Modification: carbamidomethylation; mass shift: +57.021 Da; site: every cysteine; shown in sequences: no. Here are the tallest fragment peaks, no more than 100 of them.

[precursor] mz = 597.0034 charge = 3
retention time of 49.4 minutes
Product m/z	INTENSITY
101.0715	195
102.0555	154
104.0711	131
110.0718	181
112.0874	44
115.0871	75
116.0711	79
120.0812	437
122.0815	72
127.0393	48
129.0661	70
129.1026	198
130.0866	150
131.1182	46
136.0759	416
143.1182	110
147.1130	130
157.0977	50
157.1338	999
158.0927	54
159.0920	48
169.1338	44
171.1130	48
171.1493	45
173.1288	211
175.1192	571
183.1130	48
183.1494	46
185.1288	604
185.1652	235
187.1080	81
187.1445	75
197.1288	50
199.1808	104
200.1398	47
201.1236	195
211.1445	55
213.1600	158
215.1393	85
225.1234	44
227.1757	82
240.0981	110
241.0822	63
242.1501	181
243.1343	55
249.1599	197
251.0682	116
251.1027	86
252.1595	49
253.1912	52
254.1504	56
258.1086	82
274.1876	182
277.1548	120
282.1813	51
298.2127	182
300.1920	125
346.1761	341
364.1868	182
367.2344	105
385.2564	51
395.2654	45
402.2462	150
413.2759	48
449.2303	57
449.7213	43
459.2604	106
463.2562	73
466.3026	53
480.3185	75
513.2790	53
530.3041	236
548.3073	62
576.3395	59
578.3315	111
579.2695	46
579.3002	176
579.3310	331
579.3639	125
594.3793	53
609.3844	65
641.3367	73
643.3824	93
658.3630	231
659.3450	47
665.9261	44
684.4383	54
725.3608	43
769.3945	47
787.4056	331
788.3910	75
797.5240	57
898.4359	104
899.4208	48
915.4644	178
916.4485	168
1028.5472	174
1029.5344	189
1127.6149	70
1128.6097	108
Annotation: 101.0715 is Imm-Q, 102.0555 is Imm-E, 112.0874 is Imm-R-17, 136.0759 is Imm-Y, 157.1338 is a2, 158.0927 is y1-17, 175.1192 is y1, 185.1288 is b2, 274.1876 is y2, 282.1813 is internal-SIV-18, 298.2127 is b3, 300.1920 is internal-SIV, 346.1761 is internal-IYS-18, 364.1868 is internal-IYS, 402.2462 is y3, 413.2759 is internal-SIVL, 449.7213 is y7-18^2+, 463.2562 is internal-YSIV, 513.2790 is y4-17, 530.3041 is y4, 548.3073 is b5, 641.3367 is y5-17, 643.3824 is b6-18, 658.3630 is y5, 769.3945 is y6-18, 787.4056 is y6, 898.4359 is y7-18, 899.4208 is y7-17, 916.4485 is y7, 1029.5344 is y8, 1128.6097 is y9
Potential peptides:
* AIIYSIVLQ[Deamidated]EQQQVR - high, 95%
Elemental formula: C80H133N21O25
Precursor mass error: +5.7 ppm
Matched intensity: 47%
Cleavages seen: 12 of 14
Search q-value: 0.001

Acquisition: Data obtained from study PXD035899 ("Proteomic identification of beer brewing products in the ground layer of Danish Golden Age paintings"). Sample details: material: painting ground layer (canvas). Digestion: trypsin. The measurements used Q Exactive HF as the mass spectrometer and HCD for fragmentation.